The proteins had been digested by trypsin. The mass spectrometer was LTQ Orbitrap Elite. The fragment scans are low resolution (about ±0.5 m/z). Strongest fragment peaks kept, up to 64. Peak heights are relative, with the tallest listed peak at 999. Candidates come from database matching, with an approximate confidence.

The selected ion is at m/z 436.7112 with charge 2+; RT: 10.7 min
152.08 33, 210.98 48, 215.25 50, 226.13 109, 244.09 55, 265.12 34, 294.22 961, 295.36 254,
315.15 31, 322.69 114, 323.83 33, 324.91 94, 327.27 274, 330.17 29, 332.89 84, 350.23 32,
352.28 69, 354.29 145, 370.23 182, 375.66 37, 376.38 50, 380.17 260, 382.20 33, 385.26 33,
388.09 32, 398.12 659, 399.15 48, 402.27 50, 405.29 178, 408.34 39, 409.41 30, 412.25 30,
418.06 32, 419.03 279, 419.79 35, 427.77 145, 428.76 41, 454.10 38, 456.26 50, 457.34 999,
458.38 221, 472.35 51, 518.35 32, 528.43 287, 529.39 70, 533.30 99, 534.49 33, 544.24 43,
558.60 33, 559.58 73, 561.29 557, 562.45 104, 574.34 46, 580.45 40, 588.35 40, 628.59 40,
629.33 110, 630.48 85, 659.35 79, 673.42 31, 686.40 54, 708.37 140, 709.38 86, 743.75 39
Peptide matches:
* ENTAYFK: fairly high, 95%
Modifications: none
Formula: C40H57N9O13
Theoretical neutral mass: 871.4076 Da
Error: +0.3 ppm
Share of listed intensity explained: 58%
Bonds covered: 4 of 6
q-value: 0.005
Assignments: 226.13 is b2-H2O; 244.09 is b2; 294.22 is y2; 327.27 is b3-H2O; 398.12 is b4-H2O; 427.77 is precursor-H2O 2+; 457.34 is y3; 458.38 is y3 isotope; 528.43 is y4; 529.39 is y4 isotope; 561.29 is b5-H2O; 562.45 is b5-H2O isotope; 629.33 is y5; 708.37 is b6-H2O